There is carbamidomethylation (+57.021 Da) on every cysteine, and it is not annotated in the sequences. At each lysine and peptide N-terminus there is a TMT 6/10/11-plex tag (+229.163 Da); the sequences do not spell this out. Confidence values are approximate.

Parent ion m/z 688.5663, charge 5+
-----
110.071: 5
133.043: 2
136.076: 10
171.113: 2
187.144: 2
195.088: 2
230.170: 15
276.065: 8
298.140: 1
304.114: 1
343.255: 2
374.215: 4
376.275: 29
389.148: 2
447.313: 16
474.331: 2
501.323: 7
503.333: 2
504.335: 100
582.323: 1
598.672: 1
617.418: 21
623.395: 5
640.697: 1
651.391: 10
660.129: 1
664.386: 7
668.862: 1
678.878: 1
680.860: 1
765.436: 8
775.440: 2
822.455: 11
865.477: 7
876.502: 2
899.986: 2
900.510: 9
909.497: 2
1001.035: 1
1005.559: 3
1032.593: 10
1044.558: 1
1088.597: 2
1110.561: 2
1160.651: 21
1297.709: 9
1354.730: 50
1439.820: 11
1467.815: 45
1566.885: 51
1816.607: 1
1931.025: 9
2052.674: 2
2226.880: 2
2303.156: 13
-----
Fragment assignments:
| m/z | ion |
|---|---|
| 110.071 | imm(H) |
| 133.043 | imm(C(cam)) |
| 136.076 | imm(Y) |
| 171.113 | int GI |
| 195.088 | int HG |
| 230.170 | tag ion |
| 276.065 | int CD |
| 304.114 | int SDT |
| 343.255 | b1 |
| 376.275 | y1 |
| 389.148 | int ICD |
| 447.313 | y2 |
| 501.323 | b3 |
| 504.335 | y3 |
| 617.418 | y4 |
| 664.386 | b4 |
| 668.862 | b11-H2O(2+) |
| 765.436 | b5 |
| 775.440 | b13-NH3(2+) |
| 822.455 | b6 |
| 865.477 | b14(2+) |
| 899.986 | b15-H2O(2+) |
| 1005.559 | y7 |
| 1032.593 | b8 |
| 1110.561 | b20(2+) |
| 1160.651 | b9 |
| 1297.709 | b10 |
| 1354.730 | b11 |
| 1439.820 | a12 |
| 1467.815 | b12 |
| 1566.885 | b13 |
| 1931.025 | b17 |
| 2303.156 | b21-H2O |
Candidate: IGTYTGPLQHGIVYSGGSSDTICDLLGAK
Estimated confidence: 99%
Matched intensity: 90%
Bonds covered: 19 of 28
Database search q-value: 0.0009
Precursor neutral mass: 3437.795 Da

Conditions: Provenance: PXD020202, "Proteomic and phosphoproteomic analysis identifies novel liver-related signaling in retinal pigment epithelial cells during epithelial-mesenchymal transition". Sample species: Homo sapiens. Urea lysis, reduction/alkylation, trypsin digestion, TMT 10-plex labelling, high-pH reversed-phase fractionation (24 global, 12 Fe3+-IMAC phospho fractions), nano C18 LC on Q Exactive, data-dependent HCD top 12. The sample: strain: hiPSC-derived retinal pigment epithelium (from IMR-90 fibroblast iPSCs); material: cells. Digestion enzyme: trypsin. Spectra from Q Exactive. Multiply charged fragments may be listed at their singly charged m/z, since the data were charge-deconvoluted.